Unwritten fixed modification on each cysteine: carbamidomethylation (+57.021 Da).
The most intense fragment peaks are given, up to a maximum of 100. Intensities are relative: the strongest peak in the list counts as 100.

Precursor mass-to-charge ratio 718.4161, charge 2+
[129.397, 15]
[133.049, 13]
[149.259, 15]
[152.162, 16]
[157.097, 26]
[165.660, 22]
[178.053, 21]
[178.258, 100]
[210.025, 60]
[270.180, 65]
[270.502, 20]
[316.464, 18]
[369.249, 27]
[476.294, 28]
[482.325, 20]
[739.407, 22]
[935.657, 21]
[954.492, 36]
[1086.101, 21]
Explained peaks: y7 739.407 | y9 +NT 954.492 | b1 +[Carbamyl]-I 157.097 | b2 +L 270.180 | b3 +V 369.249 | b4 +L 482.325
Proposed peptide: [Carbamyl]-ILVLNTPNNPLGK 40%; alternatively other 60%
Neutral mass: 1434.818 Da

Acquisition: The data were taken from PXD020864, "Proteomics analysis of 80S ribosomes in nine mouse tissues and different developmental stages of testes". Organism of origin: Mus musculus. The sample: material: liver; time: adult; extract: 80S ribosome (monosome) proteins. Proteolysis was carried out with trypsin. Spectra from Orbitrap Fusion Lumos, fragmentation method HCD.